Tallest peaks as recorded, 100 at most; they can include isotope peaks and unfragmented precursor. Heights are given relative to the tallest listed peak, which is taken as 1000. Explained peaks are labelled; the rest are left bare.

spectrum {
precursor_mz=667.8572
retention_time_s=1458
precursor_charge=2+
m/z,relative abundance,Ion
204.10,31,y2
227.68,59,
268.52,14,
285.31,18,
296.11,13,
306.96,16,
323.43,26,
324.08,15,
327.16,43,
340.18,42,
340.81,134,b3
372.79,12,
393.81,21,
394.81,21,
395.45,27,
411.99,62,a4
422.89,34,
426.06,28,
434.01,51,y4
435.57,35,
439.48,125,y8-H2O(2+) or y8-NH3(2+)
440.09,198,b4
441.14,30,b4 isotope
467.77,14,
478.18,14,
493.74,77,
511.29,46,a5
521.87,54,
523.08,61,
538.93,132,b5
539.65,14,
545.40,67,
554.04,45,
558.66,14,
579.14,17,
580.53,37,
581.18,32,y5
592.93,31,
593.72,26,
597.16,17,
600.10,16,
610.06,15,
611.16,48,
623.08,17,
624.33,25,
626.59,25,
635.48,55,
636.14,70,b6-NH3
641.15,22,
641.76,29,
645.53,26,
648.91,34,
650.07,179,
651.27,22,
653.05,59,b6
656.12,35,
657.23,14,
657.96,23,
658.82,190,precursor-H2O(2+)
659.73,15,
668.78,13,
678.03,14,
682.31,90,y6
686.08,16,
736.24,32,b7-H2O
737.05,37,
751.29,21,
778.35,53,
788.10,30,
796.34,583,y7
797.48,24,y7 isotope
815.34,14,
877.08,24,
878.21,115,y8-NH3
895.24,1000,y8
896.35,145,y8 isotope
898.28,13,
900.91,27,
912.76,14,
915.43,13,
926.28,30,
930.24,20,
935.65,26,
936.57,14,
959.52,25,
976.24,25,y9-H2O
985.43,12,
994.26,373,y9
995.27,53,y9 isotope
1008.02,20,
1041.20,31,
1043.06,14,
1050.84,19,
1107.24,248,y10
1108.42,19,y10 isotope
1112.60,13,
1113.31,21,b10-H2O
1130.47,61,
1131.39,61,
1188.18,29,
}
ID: INLVVNTM[Oxidation]TEGK (99%)
Modifications: oxidation on M8
Elemental formula: C56H99N15O20S
Precursor mass error: +6.5 ppm
Cleavages seen: 8 of 11
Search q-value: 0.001
Organism: Trichococcus patagoniensis
Observed mass: 1333.700 Da
Order not fixed by the main ion series: I1-N2, T9-E10, G11-K12

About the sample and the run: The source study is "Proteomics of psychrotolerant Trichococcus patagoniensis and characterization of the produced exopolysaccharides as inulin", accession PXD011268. Sampled organism(s): Trichococcus patagoniensis. The proteins underwent trypsin digestion. Fragmentation: CID; instrument: LTQ Orbitrap. Low-resolution MS/MS; allow 0.5 m/z on fragment masses.